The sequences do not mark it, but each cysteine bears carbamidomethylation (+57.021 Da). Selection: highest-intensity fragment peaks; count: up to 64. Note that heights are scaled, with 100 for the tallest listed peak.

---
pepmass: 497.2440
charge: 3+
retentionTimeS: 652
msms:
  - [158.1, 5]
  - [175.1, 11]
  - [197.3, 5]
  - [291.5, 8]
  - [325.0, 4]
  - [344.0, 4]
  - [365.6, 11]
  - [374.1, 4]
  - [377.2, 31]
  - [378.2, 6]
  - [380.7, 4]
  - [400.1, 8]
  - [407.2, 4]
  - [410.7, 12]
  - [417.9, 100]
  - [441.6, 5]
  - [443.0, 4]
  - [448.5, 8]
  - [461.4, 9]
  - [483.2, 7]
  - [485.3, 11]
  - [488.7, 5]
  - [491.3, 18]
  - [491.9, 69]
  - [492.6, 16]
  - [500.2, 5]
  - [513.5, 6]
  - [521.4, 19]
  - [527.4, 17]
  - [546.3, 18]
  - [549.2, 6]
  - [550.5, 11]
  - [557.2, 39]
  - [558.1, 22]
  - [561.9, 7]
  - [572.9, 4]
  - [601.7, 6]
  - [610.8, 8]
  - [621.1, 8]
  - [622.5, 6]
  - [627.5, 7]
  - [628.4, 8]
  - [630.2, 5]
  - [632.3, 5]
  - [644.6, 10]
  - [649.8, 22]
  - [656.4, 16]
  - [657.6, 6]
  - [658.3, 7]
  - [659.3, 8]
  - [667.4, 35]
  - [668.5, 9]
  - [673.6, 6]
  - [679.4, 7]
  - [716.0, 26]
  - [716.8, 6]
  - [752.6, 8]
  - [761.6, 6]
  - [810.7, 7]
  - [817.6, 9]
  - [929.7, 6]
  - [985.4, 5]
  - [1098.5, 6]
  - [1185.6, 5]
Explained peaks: 175.1 [y1+], 377.2 [y3+], 417.9 [y7++], 546.3 [y9++], 610.8 [y10++], 667.4 [y11++], 527.4 [b4+], 656.4 [b5+], 557.2 [b9++], 158.1 [y1-NH3+], 378.2 [y3+ M+1]
Sequence: RLEQEGREDMAR 0.99
Formula: C58H100N22O22S
Calculated mass: 1488.7103 Da
Error: -0.1 ppm
Matched intensity: 36%
Backbone bonds with an ion: 7 of 11
Source protein: Energy-dependent translational throttle protein EttA (ettA, A0A1S1P0Y7)
Protein positions: 249-260
Organism: Methylorubrum extorquens
Order not shown by the fragments: G6-D9, M10-A11

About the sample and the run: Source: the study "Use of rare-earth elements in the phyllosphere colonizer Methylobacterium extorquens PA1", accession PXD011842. The origin of the sample is Methylorubrum extorquens PA1. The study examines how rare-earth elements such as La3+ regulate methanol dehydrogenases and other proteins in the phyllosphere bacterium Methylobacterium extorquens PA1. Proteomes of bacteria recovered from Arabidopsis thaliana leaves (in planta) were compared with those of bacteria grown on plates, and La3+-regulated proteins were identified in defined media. Proteolysis was carried out with trypsin. Fragmentation was carried out by HCD, with Orbitrap Fusion as the instrument. Low-resolution MS/MS; allow 0.5 m/z on fragment masses.